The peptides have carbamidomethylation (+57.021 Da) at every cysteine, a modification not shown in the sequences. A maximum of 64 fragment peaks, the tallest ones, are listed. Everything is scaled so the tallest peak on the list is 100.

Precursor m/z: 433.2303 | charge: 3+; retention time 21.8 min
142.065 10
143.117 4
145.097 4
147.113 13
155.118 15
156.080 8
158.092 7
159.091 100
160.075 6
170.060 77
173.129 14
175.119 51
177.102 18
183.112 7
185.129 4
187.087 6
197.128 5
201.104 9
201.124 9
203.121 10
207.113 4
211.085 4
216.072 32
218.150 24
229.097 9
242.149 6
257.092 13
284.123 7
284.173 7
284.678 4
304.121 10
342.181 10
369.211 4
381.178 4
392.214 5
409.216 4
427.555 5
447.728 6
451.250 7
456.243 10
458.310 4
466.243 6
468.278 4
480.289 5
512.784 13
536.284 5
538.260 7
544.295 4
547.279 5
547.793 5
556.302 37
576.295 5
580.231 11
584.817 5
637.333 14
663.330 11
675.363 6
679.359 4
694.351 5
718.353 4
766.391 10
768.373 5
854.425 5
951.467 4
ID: WSLQSEVHRR [99%]
Formula: C56H88N20O16
Calculated monoisotopic mass: 1296.6687 Da
Precursor mass error: +0.3 ppm
Bond coverage: 6 of 9
Source protein: Fascin (FSCN1, Q3MHK9)
Location: 101-110
Taxon: Bos taurus
Neutral mass: 1296.669 Da
Order taken from the database: S5-V7, H8-R9
Fragment matches:
158.09,y1-NH3
159.09,imm. W
175.12,y1
392.21,y6++
427.56,parent-NH3+++
447.73,y7-NH3++
451.25,y3-NH3
456.24,y7++
468.28,y3
512.78,y8++
547.79,y9-NH3++
556.30,y9++
679.36,y5-NH3
766.39,y6-NH3

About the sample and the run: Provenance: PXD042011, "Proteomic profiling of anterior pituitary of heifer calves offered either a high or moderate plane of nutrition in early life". Biological source: Bos taurus. The study asks how an enhanced plane of nutrition in early life affects the anterior pituitary proteome of heifer calves. Calves were fed a high or moderate plane of nutrition from 3 to 21 weeks of age. Anterior pituitary tissue was then harvested for label-free proteomics. Conditions of this sample: material: anterior pituitary; time: 21 weeks of age. For digestion, trypsin was used. Precursors were fragmented using HCD; instrument: Q Exactive HF.